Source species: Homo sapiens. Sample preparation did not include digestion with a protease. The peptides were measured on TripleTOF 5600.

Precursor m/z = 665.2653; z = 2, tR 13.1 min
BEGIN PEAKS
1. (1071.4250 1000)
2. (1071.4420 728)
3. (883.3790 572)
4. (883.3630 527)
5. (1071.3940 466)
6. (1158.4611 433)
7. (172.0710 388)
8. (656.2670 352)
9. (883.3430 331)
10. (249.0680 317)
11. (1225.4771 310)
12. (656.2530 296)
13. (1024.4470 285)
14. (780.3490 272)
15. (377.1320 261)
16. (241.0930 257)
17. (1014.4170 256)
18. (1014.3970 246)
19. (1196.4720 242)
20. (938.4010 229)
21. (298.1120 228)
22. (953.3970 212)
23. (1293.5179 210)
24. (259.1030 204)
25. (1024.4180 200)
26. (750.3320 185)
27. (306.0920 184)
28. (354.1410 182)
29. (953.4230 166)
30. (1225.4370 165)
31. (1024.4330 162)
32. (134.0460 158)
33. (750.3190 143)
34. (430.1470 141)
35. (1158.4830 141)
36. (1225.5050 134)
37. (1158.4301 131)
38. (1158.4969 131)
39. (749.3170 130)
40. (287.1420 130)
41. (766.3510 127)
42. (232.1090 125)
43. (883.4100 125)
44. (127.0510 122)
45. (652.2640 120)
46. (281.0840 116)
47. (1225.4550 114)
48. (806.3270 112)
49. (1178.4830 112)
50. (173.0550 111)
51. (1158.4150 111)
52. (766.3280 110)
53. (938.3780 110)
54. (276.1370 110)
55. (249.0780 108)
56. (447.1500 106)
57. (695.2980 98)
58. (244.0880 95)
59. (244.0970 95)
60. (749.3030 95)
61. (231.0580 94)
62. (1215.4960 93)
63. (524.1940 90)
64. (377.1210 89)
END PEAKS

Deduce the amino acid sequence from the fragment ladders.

With m/z 665.2653 and charge 2+, the precursor has a neutral mass of 1328.516 Da.

y series, reading in from the C-terminus, initial value water plus a proton (19.018):
y1 134.0460: +115.0282 = D
y2 249.0680: +115.0220 = D
y3 306.0920: +57.0240 = G
y4 377.1320: +71.0400 = A
y5 524.1940: +147.0620 = F
y ion 652.2640: +128.0700 = a gap (could be Q, or A + G, in either order)
y ion 780.3490: +128.0850 = K
y ion 883.3630: +103.0140 = C
y ion 1014.3970: +131.0340 = M
y ion 1071.4250: +57.0280 = G
y ion 1158.4611: +87.0361 = S
y ion 1215.4960: +57.0349 = G
End of the y ladder to MH+: 114.03 = N

The b ions, taken from the N-terminus, build up from a proton (1.007):
b2 172.0710: +171.0637 = a gap (could be G + N, in either order)
b3 259.1030: +87.0320 = S
b ion 749.3030: +490.2000 = an unassigned stretch
b ion 806.3270: +57.0240 = G
b ion 953.3970: +147.0700 = F
b ion 1024.4330: +71.0360 = A
b ion 1196.4720: +172.0390 = a gap (could be D + G, in either order)
The whole peptide (MH+ - H2O) lies 115.04 above the last b ion, matching D

The complement of y 652.2640 lies 71.04 from b 749.3030: A

It matches NGSGMCKAGFAGDD, which is 1328.513 Da by calculation.

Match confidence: firm, 99%
Assigned peaks: y1 = 134.0460; y2 = 249.0680; y3 = 306.0920; y4 = 377.1320; y5 = 524.1940; y7 = 652.2640; y8 = 780.3490; y9 = 883.3630; y10 = 1014.3970; y11 = 1071.4250; y12 = 1158.4611; y13 = 1215.4960; b2 = 172.0710; b3 = 259.1030; b8 = 749.3030; b9 = 806.3270; b10 = 953.3970; b11 = 1024.4330; b13 = 1196.4720; y2-18 = 231.0580; b3-18 = 241.0930; b4-18 = 298.1120; b5-17 = 430.1470; b13-18 = 1178.4830; precursor-18^2 = 656.2530; int(GD) = 173.0550; int(CK) = 232.1090; int(AGD) = 244.0880; int(AGF) = 276.1370